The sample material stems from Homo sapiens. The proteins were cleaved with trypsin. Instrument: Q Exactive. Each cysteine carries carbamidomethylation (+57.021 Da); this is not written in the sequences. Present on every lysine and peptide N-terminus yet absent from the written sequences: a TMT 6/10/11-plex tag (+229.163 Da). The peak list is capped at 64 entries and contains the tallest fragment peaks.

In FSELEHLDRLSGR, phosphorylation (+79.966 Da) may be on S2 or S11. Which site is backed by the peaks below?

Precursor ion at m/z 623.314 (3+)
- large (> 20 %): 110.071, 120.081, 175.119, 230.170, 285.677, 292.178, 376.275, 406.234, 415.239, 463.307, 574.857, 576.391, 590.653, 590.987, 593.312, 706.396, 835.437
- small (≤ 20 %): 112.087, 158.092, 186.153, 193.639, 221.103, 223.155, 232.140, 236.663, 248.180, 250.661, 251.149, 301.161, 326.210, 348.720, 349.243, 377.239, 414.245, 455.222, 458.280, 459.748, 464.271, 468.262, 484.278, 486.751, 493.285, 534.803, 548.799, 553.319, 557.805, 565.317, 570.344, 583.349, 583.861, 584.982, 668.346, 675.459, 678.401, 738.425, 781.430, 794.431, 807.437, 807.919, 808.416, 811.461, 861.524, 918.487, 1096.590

The position is S11, as in FSELEHLDRLS[Phospho]GR. Supporting ion data: b(3) at 593.312, b(4) at 706.396 and b(5) at 835.437. Fit: S11, not S2.

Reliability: very strong
Matched peaks: {"110.071": "imm. H", "112.087": "imm. R-NH3", "120.081": "imm. F", "158.092": "y(1)-NH3", "175.119": "y(1)", "230.170": "intact tag", "232.140": "y(2)", "285.677": "y(5)-H3PO4++", "301.161": "y(3)-H3PO4", "349.243": "a(1)", "377.239": "b(1)", "414.245": "y(4)-H3PO4", "464.271": "b(2)", "468.262": "y(8)-H3PO4++", "486.751": "b(6)++", "565.317": "a(3)", "570.344": "y(5)-H3PO4", "590.653": "p-H3PO4+++", "590.987": "p-H3PO4+++ isotope", "593.312": "b(3)", "678.401": "a(4)", "706.396": "b(4)", "835.437": "b(5)"}